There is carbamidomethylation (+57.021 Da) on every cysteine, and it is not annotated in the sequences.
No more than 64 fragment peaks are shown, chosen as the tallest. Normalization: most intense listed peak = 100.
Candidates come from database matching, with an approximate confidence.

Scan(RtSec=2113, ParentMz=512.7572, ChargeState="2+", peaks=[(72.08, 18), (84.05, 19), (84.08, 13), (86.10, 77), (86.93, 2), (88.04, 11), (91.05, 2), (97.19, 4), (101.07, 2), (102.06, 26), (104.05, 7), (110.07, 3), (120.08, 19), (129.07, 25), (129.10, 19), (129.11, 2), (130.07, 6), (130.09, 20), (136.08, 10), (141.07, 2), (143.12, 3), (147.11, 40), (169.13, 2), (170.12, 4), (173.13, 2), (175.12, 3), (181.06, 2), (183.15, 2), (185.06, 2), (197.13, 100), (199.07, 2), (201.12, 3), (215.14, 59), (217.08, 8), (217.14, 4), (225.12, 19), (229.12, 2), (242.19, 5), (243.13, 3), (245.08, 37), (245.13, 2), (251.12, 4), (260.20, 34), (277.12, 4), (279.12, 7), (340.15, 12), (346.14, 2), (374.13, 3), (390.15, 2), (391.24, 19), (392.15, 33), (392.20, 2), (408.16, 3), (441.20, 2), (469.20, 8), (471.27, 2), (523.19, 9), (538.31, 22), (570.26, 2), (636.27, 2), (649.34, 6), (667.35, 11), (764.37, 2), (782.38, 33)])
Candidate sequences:
1. EIDEFMLK - confident, 99%
Mods: none
Theoretical neutral mass: 1023.4947 Da
Precursor error: +5.0 ppm
Explained intensity: 74%
Bonds covered: 6 of 7
Order taken from the database: E1-I2
Fragment annotation: 147.11 (y1 +K) | 260.20 (y2 +L) | 391.24 (y3 +M) | 538.31 (y4 +F) | 667.35 (y5 +E) | 782.38 (y6 +D) | 243.13 (b2 +EI) | 129.10 (y1-H2O) | 130.09 (y1-NH3) | 242.19 (y2-H2O) | 649.34 (y5-H2O) | 764.37 (y6-H2O) | 225.12 (b2-H2O) | 340.15 (b3-H2O) | 469.20 (b4-H2O) | 102.06 (a1) | 215.14 (a2) | 201.12 (internal-ID-CO) | 217.08 (internal-DE-CO) | 217.14 (internal-ML-CO) | 229.12 (internal-ID) | 245.08 (internal-DE) | 245.13 (internal-ML) | 251.12 (internal-FM-CO) | 277.12 (internal-EF) | 279.12 (internal-FM) | 374.13 (internal-DEF-H2O) | 390.15 (internal-EFM-H2O) | 392.15 (internal-DEF) | 408.16 (internal-EFM) | 523.19 (internal-DEFM) | 84.05 (imm(E-H2O)) | 84.08 (imm(K-NH3)) | 86.10 (imm(L/I)) | 88.04 (imm(D)) | 104.05 (imm(M)) | 120.08 (imm(F))

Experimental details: Protein digestion was performed with trypsin. Acquisition instrument: Q Exactive HF.